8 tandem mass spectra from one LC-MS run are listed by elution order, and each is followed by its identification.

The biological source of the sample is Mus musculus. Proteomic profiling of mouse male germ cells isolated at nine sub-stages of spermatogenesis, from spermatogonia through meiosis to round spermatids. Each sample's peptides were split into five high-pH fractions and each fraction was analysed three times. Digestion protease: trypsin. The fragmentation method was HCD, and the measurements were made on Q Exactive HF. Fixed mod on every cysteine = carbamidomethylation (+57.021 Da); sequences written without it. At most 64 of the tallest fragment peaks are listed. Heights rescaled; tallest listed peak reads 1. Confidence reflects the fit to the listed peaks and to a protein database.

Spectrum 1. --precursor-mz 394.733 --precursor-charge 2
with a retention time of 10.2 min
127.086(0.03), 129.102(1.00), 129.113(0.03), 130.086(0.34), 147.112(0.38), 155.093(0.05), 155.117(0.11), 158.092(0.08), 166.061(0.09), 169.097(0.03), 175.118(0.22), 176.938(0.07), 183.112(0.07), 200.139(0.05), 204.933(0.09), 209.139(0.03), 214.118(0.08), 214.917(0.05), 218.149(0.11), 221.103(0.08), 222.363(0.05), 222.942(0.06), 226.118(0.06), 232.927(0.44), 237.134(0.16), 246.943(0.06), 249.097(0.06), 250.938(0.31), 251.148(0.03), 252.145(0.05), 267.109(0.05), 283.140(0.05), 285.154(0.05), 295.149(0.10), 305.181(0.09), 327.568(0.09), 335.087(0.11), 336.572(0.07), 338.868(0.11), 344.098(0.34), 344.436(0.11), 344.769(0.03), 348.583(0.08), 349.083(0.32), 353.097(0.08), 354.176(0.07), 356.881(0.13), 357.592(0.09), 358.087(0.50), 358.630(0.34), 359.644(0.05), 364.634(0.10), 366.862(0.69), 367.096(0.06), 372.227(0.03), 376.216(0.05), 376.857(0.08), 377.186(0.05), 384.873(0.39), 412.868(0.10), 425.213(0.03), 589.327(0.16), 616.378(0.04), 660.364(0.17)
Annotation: y1+ +K at 147.112 | y2+ +A at 218.149 | y3+ +S at 305.181 | y4+ +A at 376.216 | y7+ +AAA at 589.327 | y8+ +A at 660.364 | b2+ +KA at 200.139 | y1-H2O+ at 129.102 | y1-NH3+ at 130.086 | b2-NH3+ at 183.112
Sequence: KAAAAASAK (confidence 0.99)

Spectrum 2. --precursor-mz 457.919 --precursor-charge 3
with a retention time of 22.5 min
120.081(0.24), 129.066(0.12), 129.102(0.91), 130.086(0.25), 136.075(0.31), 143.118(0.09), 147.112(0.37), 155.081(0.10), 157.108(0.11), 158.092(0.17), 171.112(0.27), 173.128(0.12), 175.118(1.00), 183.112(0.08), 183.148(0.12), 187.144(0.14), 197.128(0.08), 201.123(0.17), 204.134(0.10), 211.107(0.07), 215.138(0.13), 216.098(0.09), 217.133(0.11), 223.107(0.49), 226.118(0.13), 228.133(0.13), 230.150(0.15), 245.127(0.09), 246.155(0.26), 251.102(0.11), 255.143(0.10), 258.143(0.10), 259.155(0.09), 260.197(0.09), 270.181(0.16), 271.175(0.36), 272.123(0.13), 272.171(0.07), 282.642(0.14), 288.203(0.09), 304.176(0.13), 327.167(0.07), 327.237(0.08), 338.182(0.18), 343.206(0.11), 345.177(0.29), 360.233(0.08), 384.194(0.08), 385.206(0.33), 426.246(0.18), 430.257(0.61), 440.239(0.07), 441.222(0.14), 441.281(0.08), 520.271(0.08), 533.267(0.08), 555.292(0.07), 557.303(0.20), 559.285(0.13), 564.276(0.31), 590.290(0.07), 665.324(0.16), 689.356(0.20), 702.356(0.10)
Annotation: y1+ +K at 147.112 | y2+ +G at 204.134 | y6+ at 520.271 | b3+ +KVV at 327.237 | y1-H2O+ at 129.102 | y1-NH3+ at 130.086 | y12-NH3++ at 564.276
Sequence: KVVPLEADGGTTGK (confidence 0.90)

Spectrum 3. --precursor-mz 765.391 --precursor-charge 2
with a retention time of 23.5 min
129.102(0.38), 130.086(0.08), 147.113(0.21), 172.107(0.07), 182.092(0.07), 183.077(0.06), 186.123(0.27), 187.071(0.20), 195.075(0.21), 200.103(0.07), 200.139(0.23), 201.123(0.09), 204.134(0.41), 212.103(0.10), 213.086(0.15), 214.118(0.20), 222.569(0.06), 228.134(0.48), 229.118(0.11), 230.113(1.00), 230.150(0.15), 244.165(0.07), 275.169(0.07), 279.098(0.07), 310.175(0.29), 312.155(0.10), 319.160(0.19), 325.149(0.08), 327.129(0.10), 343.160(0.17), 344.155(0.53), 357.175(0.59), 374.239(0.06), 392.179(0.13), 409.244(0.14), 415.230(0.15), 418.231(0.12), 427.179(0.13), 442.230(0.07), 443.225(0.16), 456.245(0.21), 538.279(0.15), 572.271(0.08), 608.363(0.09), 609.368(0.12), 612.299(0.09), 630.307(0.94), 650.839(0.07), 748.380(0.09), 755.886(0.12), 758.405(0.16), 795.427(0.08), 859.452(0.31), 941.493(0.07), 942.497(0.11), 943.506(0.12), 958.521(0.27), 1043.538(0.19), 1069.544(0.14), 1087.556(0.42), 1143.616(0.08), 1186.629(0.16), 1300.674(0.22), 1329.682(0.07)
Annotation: y1+ +K at 147.113 | y2+ +G at 204.134 | y3+ +D at 319.160 | y4+ +V at 418.231 | y6+ +PD at 630.307 | y7+ +K at 758.405 | y8+ +T at 859.452 | y9+ +V at 958.521 | y10+ +E at 1087.556 | y11+ +V at 1186.629 | y12+ +N at 1300.674 | y12++ at 650.839 | b2+ +TQ at 230.113 | b3+ +N at 344.155 | b4+ +V at 443.225 | b5+ +E at 572.271 | y1-H2O+ at 129.102 | y1-NH3+ at 130.086 | y2-H2O+ at 186.123 | y6-H2O+ at 612.299 | y9-NH3+ at 941.493 | y10-H2O+ at 1069.544 | b2-H2O+ at 212.103 | b2-NH3+ at 213.086 | b3-NH3+ at 327.129 | b8-NH3++ at 442.230 | a4+ at 415.230 | internal-VT at 201.123 | internal-NV at 214.118 | internal-VE at 229.118 | internal-TK at 230.150 | internal-PDV at 312.155 | internal-NVE-H2O at 325.149 | internal-NVE at 343.160 | internal-PDVD at 427.179
Sequence: TQNVEVTKPDVDGK (confidence 0.99)

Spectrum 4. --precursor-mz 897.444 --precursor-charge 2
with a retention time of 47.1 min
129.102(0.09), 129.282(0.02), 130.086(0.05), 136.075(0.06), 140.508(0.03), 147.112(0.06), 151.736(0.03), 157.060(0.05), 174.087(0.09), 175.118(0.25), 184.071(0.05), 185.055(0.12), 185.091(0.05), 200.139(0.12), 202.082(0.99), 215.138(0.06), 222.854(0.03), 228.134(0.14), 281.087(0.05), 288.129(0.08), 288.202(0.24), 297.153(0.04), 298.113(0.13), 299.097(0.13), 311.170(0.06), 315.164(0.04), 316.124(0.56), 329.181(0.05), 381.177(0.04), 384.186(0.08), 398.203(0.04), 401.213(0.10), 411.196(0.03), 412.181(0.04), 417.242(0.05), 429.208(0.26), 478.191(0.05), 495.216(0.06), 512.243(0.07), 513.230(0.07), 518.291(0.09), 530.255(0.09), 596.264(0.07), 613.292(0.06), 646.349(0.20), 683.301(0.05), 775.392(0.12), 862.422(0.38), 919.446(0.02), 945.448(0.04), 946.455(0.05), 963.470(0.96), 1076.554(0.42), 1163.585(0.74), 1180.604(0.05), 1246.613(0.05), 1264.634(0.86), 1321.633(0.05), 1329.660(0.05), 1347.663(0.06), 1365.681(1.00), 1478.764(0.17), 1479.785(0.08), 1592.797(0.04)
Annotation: y1+ +R at 175.118 | y2+ +I at 288.202 | y3+ +E at 417.242 | y4+ +T at 518.291 | y5+ +Q at 646.349 | y6+ +E at 775.392 | y7+ +S at 862.422 | y8+ +T at 963.470 | y9+ +I at 1076.554 | y10+ +S at 1163.585 | y11+ +T at 1264.634 | y12+ +T at 1365.681 | y13+ +L at 1478.764 | y14+ +N at 1592.797 | b2+ +NS at 202.082 | b3+ +N at 316.124 | b4+ +L at 429.208 | b5+ +T at 530.255 | y11-H2O+ at 1246.613 | y12-H2O+ at 1347.663 | b2-H2O+ at 184.071 | b2-NH3+ at 185.055 | b3-H2O+ at 298.113 | b3-NH3+ at 299.097 | b4-H2O+ at 411.196 | b4-NH3+ at 412.181 | b5-H2O+ at 512.243 | b5-NH3+ at 513.230 | b6-H2O+ at 613.292 | a2+ at 174.087 | a3+ at 288.129 | a4+ at 401.213 | internal-NL-CO at 200.139 | internal-LT at 215.138 | internal-NL at 228.134 | internal-SNL-H2O at 297.153 | internal-NLT-H2O at 311.170 | internal-SNL at 315.164 | internal-NLT at 329.181
Sequence: NSNLTTSITSEQTEIR (confidence 0.99)

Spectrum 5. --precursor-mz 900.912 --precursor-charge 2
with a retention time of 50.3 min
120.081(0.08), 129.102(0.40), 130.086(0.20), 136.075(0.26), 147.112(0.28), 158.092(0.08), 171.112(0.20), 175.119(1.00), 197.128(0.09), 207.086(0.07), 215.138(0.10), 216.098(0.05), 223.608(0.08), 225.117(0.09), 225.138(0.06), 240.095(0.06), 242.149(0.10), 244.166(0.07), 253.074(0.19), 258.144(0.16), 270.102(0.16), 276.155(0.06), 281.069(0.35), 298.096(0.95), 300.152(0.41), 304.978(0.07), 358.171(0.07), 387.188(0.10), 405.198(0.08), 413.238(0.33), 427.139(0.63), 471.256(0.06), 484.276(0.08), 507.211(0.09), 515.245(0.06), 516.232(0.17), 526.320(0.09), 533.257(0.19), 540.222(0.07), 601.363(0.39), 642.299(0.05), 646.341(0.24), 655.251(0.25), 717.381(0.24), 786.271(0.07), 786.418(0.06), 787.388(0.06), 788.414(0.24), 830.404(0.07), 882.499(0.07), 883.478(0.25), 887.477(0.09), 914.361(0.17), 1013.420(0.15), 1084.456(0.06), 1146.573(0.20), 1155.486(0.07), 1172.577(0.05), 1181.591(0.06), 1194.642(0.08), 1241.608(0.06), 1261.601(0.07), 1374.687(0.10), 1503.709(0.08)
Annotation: y1+ +K at 147.112 | y2+ +E at 276.155 | y3+ +E at 405.198 | y4+ +Q at 533.257 | y5+ +L at 646.341 | y6+ +A at 717.381 | y7+ +A at 788.414 | y8+ +V at 887.477 | y10+ +MQ at 1146.573 | y11+ +D at 1261.601 | y12+ +L at 1374.687 | y13+ +E at 1503.709 | b2+ +CH at 298.096 | b3+ +E at 427.139 | b4+ +L at 540.222 | b5+ +D at 655.251 | b7+ +MQ at 914.361 | b8+ +V at 1013.420 | b8++ at 507.211 | b9+ +A at 1084.456 | b10+ +A at 1155.486 | y1-H2O+ at 129.102 | y1-NH3+ at 130.086 | y2-H2O+ at 258.144 | y3-H2O+ at 387.188 | y4-H2O+ at 515.245 | y4-NH3+ at 516.232 | a2+ at 270.102 | internal-VA at 171.112 | internal-LQ at 242.149
Sequence: CHELDMQVAALQEEK (confidence 0.99)

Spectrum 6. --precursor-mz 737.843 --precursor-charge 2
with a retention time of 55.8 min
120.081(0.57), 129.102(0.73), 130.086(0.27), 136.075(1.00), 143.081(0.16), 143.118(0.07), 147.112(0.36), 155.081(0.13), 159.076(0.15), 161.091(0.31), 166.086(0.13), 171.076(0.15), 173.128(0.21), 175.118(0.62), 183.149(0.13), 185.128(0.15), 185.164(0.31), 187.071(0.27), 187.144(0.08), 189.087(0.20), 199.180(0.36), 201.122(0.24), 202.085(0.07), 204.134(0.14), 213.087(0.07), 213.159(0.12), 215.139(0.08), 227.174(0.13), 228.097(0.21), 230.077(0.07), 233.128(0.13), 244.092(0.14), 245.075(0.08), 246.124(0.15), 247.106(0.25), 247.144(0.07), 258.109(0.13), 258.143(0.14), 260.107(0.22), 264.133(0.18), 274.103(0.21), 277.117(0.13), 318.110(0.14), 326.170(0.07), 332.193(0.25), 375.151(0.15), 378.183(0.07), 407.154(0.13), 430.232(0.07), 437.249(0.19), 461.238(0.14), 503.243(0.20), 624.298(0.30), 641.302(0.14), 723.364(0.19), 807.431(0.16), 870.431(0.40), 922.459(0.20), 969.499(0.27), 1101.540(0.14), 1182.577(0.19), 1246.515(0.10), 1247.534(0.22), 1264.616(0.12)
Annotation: y1+ +K at 147.112 | y3+ +NA at 332.193 | y4+ +E at 461.238 | y5+ +Y at 624.298 | y6+ +V at 723.364 | y7+ +F at 870.431 | y8+ +V at 969.499 | b2+ +TS at 189.087 | b4+ +GE at 375.151 | y1-H2O+ at 129.102 | y1-NH3+ at 130.086 | y2-NH3+ at 201.122 | b2-H2O+ at 171.076 | b3-H2O+ at 228.097 | a2+ at 161.091 | internal-SGE at 274.103 | internal-GEM at 318.110 | internal-MVF at 378.183 | internal-YEN at 407.154 | imm(F) at 120.081 | imm(Y) at 136.075
Sequence: TSGEMVFVYENAK (confidence 0.99)

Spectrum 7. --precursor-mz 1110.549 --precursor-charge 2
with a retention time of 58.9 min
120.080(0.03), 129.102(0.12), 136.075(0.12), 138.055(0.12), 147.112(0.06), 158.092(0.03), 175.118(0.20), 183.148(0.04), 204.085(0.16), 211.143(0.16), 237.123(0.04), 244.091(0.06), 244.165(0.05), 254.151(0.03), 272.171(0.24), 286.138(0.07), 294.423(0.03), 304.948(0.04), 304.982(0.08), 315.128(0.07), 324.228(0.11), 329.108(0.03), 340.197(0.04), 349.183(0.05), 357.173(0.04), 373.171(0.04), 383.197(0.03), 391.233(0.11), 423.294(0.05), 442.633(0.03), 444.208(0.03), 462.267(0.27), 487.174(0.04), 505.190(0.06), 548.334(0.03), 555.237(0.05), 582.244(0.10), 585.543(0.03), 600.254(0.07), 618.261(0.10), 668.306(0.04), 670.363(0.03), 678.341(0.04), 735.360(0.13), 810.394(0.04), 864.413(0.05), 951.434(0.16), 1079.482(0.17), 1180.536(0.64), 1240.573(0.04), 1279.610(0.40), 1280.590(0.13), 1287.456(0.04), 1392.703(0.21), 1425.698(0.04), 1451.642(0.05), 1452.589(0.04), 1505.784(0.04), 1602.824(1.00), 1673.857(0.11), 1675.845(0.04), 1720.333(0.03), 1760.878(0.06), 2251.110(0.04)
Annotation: y1+ +R at 175.118 | y3+ +SS at 349.183 | y4+ +L at 462.267 | y6+ +TD at 678.341 | y7+ +G at 735.360 | y8+ +E at 864.413 | y9+ +S at 951.434 | y10+ +Q at 1079.482 | y11+ +T at 1180.536 | y12+ +V at 1279.610 | y13+ +L at 1392.703 | y14+ +L at 1505.784 | y15+ +P at 1602.824 | y16+ +A at 1673.857 | y17+ +S at 1760.878 | b3+ +LGD at 286.138 | b4+ +S at 373.171 | b7+ +SSA at 618.261 | y1-NH3+ at 158.092 | b7-H2O+ at 600.254 | b9-H2O+ at 810.394 | internal-PL-CO at 183.148 | internal-PL at 211.143 | internal-PLL at 324.228 | internal-PLLV at 423.294
Sequence: LGDSSSAPLLVTQSEGTDLSSR (confidence 0.99)

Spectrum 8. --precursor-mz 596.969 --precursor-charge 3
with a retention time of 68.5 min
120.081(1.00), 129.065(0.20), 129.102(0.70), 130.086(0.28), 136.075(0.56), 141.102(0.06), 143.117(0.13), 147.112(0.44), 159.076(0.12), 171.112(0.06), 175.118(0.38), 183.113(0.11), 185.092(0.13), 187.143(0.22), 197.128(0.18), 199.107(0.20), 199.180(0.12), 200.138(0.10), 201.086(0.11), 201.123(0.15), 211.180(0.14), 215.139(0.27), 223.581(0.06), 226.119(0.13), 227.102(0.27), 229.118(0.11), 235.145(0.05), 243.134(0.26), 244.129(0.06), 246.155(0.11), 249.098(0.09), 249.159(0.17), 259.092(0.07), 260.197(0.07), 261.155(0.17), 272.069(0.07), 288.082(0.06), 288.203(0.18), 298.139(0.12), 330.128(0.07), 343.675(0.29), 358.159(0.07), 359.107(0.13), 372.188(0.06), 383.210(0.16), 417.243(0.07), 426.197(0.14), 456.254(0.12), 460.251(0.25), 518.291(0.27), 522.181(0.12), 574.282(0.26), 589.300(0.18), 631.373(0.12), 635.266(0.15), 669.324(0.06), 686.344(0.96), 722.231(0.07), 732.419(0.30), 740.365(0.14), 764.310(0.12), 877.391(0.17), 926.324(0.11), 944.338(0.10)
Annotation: y1+ +K at 147.112 | y2+ +N at 261.155 | y4+ +AQ at 460.251 | y6+ +PE at 686.344 | y6++ at 343.675 | b6+ at 635.266 | b8+ +IE at 877.391 | y1-H2O+ at 129.102 | y1-NH3+ at 130.086 | y2-NH3+ at 244.129 | y3-NH3+ at 372.188 | y6-NH3+ at 669.324 | a2+ at 249.159 | internal-PEA at 298.139 | internal-DIE at 358.159 | internal-PEAQ at 426.197 | imm(Y) at 136.075
Sequence: IYGADDIELLPEAQNK (confidence 0.90)